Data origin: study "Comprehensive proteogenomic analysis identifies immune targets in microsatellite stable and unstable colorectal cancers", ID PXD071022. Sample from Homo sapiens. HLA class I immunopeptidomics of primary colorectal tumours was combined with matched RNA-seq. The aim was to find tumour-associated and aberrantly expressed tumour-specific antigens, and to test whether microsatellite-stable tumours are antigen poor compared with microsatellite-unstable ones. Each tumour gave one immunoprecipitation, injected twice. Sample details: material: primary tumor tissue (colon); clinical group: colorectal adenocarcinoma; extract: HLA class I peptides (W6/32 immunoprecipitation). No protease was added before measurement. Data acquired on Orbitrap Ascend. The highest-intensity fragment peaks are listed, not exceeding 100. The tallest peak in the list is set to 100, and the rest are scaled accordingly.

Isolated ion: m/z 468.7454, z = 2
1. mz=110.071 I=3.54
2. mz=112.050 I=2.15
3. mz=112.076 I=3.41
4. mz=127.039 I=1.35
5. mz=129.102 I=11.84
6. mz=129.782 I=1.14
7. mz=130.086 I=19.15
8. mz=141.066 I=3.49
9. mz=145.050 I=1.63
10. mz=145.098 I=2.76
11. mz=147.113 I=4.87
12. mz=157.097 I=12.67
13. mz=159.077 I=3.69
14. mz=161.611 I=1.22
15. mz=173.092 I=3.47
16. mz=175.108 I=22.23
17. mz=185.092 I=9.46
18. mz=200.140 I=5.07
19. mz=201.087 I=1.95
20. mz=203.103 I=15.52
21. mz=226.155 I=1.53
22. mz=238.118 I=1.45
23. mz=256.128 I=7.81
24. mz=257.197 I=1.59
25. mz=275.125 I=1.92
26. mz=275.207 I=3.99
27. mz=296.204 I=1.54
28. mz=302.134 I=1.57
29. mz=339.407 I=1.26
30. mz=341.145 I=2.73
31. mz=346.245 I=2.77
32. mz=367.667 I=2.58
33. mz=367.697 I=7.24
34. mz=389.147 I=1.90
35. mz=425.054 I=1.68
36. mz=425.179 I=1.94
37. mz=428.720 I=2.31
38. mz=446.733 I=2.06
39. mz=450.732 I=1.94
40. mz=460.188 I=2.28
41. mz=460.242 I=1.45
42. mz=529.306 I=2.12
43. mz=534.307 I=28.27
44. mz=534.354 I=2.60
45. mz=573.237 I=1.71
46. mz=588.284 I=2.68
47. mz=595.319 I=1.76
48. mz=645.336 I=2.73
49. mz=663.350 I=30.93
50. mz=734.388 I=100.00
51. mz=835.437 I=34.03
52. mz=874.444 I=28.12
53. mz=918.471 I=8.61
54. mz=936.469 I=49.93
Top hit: TTAEGMAKK
ID confidence: near certain
Modifications: none
Formula: C38H69N11O14S
Precursor error: +1.7 ppm
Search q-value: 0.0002
Protein: Histone H1.10 (H1-10, Q92522)
Position in protein: 12-20
Species: Homo sapiens
Neutral mass: 935.476 Da
Marked peaks: 147.113 y1, 275.207 y2, 346.245 y3, 534.307 y5, 663.350 y6, 734.388 y7, 367.697 y7²⁺, 835.437 y8, 203.103 b2, 129.102 y1-H2O, 130.086 y1-NH3, 257.197 y2-H2O, 645.336 y6-H2O, 185.092 b2-H2O, 256.128 b3-H2O, 573.237 b6-H2O, 175.108 a2, 145.098 internal TA-CO, 173.092 internal TA, 200.140 internal AK, 201.087 internal AE, 302.134 internal TAE, 389.147 internal AEGM